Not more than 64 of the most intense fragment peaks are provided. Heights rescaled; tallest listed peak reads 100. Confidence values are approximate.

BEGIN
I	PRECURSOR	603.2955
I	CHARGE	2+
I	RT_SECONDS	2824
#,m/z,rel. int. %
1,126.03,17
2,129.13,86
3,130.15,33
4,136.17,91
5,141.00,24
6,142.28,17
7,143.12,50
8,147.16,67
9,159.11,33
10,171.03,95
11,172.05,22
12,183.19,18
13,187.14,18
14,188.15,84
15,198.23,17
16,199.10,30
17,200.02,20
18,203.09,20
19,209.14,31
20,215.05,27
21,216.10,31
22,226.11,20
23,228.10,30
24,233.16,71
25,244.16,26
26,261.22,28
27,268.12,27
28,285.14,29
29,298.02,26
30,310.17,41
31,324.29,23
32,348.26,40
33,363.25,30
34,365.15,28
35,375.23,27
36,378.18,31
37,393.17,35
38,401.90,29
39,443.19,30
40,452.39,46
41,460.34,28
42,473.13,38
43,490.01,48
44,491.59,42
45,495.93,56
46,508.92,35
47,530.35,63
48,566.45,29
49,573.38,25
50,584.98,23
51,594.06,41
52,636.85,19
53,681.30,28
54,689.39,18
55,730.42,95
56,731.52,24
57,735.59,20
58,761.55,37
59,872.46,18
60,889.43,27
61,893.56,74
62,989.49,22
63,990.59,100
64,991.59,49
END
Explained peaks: y1-H2O 129.13, imm. Y 136.17, y1 147.16, a2 188.15, b2-H2O 198.23, b2-NH3 199.10, b2 216.10, a3 285.14, y2 310.17, y3 473.13, y8++ 495.93, y4 530.35, prec-H2O++ 594.06, y6 730.42, y6 13C 731.52, y7 893.56, y8 990.59, y8 13C 991.59
Putative peptide: NTPYSIGYYK [99%]
Elemental formula: C57H80N12O17 | Precursor mass error: +0.0 ppm | Bonds covered: 7 of 9 | Protein's organism: Fusarium oxysporum | Neutral mass: 1204.576 Da

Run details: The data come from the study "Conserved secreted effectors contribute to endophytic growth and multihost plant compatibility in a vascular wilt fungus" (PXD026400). Species sampled: Fusarium oxysporum f. sp. lycopersici 4287. The sample: strain: 4287; extract: secreted proteins, 3 kDa cutoff concentrate, in-gel trypsin digest. The protein sample was treated with trypsin for digestion. Source instrument: LTQ Orbitrap Elite. Low-resolution MS/MS; allow 0.5 m/z on fragment masses.